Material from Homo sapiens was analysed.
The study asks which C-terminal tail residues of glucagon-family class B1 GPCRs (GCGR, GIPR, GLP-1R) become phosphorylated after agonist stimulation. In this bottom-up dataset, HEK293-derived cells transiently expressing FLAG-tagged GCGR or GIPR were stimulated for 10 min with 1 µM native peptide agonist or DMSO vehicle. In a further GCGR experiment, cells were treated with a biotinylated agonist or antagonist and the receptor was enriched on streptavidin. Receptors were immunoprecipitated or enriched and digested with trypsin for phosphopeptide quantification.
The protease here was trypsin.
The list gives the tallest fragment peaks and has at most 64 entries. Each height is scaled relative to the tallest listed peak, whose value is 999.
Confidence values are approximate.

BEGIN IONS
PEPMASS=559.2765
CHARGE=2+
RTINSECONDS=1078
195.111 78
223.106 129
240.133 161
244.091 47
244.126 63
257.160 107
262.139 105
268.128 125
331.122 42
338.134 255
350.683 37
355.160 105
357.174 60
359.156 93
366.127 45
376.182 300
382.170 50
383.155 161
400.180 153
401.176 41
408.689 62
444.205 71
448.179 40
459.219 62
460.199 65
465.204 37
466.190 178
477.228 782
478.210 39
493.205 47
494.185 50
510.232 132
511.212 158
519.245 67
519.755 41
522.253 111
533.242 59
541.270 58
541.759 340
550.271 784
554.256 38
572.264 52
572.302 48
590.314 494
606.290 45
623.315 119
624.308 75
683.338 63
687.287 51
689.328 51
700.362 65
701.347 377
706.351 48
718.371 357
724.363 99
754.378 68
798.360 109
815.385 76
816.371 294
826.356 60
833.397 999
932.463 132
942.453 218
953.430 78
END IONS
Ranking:
1) [Carbamidomethyl]-QVDQLTNDK | likely
Observed mass: 1116.538 Da
Fragment assignments:
  244.091 internal-DQ
  244.126 y2-H2O+
  257.160 a2+
  262.139 y2+
  268.128 b2-NH3+
  331.122 internal-TND
  350.683 y6-H2O++
  357.174 internal-DQL
  359.156 y3-NH3+
  376.182 y3+
  382.170 b3-H2O+
  383.155 b3-NH3+
  400.180 b3+
  408.689 y7-NH3++
  444.205 internal-LTND
  459.219 y4-H2O+
  460.199 y4-NH3+
  477.228 y4+
  510.232 b4-H2O+
  511.212 b4-NH3+
  550.271 parent-H2O++
  572.302 y5-H2O+
  590.314 y5+
  623.315 b5-H2O+
  700.362 y6-H2O+
  701.347 y6-NH3+
  718.371 y6+
  724.363 b6-H2O+
  815.385 y7-H2O+
  816.371 y7-NH3+
  833.397 y7+
  932.463 y8+
  953.430 b8-H2O+